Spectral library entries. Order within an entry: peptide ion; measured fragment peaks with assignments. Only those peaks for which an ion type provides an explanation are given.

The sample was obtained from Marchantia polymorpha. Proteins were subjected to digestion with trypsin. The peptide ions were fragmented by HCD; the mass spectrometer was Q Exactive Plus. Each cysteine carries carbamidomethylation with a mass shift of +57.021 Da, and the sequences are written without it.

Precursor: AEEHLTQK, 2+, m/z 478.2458
101.07; 14 (imm Q)
102.06; 28 (imm E)
110.07; 29 (imm H)
129.10; 100 (y1-H2O+)
130.09; 39 (y1-NH3+)
147.11; 65 (y1+)
173.09; 89 (a2+)
201.09; 69 (b2+)
230.11; 9 (int(TQ))
231.10; 3 (int(EE-CO))
241.08; 4 (int(EE-H2O))
249.10; 12 (int(EH-H2O))
251.15; 9 (int(HL))
257.16; 8 (y2-H2O+)
258.14; 17 (y2-NH3+)
259.09; 3 (int(EE))
267.11; 15 (int(EH))
275.17; 9 (y2+)
305.17; 3 (y5-NH3++)
313.68; 23 (y5++)
352.20; 4 (int(HLT))
362.18; 4 (int(EHL-H2O))
369.20; 38 (y6-H2O++)
376.22; 42 (y3+)
378.14; 4 (int(EEH-H2O))
378.20; 30 (y6++)
380.19; 10 (int(EHL))
396.15; 3 (int(EEH))
433.72; 35 (y7-H2O++)
439.19; 13 (a4+)
442.73; 21 (y7++)
467.19; 31 (b4+)
469.24; 14 (p-H2O++)
469.74; 9 (p-NH3++)
471.29; 5 (y4-H2O+)
481.24; 6 (int(EHLT))
489.30; 34 (y4+)
552.27; 12 (a5+)
580.27; 29 (b5+)
608.35; 4 (y5-H2O+)
626.36; 36 (y5+)
663.31; 17 (b6-H2O+)
681.32; 25 (b6+)
737.39; 13 (y6-H2O+)
755.40; 44 (y6+)
791.36; 7 (b7-H2O+)
792.35; 4 (b7-NH3+)
809.37; 13 (b7+)
884.44; 5 (y7+)
Match confidence: high

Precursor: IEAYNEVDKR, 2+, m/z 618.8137
136.08; 29 (imm Y)
158.09; 17 (y1-NH3+)
175.12; 98 (y1+)
215.14; 85 (a2+)
243.13; 100 (b2+)
303.21; 96 (y2+)
314.17; 44 (b3+)
462.23; 14 (y7++)
497.75; 41 (y8++)
553.27; 23 (y9-H2O++)
562.27; 40 (y9++)
610.31; 25 (p-NH3++)
646.36; 15 (y5+)
760.39; 54 (y6+)
923.45; 46 (y7+)
934.41; 10 (b8+)
994.49; 99 (y8+)
Match confidence: high

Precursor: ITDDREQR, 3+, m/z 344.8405
101.07; 4 (imm Q)
102.06; 6 (imm E)
112.09; 11 (imm R-NH3)
157.11; 3 (y1-H2O+)
158.09; 15 (y1-NH3+)
175.12; 77 (y1+)
187.14; 8 (a2+)
197.13; 2 (b2-H2O+)
217.08; 5 (int(TD))
286.15; 11 (y2-NH3+)
294.66; 26 (y4++)
303.18; 24 (y2+)
352.18; 91 (y5++)
401.18; 7 (y6-NH3++)
409.69; 25 (y6++)
432.22; 3 (y3+)
451.21; 5 (y7-H2O++)
451.70; 2 (y7-NH3++)
460.21; 100 (y7++)
488.21; 2 (int(TDDR))
686.32; 3 (y5-NH3+)
801.35; 4 (y6-NH3+)
Match confidence: high